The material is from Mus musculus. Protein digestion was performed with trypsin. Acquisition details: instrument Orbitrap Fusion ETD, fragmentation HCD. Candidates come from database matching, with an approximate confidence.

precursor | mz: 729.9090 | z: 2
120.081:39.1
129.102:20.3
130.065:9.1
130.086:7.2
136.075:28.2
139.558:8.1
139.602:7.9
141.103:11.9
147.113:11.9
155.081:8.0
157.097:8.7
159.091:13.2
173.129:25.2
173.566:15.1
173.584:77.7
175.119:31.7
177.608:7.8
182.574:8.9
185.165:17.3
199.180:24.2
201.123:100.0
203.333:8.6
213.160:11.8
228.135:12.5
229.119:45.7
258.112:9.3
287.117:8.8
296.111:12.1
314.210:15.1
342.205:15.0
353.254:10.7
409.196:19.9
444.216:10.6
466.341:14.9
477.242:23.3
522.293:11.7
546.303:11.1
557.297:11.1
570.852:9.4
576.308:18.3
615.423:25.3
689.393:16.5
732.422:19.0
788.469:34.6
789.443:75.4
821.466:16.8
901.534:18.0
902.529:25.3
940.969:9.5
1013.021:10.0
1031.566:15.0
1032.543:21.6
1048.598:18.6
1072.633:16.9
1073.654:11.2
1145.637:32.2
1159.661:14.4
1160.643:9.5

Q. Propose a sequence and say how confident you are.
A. DIASGLIGPLILC[Methylthio]K
Probability correct: 99%

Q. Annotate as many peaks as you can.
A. 129.102 y1-18, 130.086 y1-17, 147.113 y1, 201.123 a2, 229.119 b2, 296.111 y2, 409.196 y3, 444.216 b5, 557.297 b6, 732.422 y6, 789.443 y7, 902.529 y8, 1072.633 y10, 1159.661 y11

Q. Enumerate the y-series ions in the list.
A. y1, y2, y3, y6, y7, y8, y10 and y11.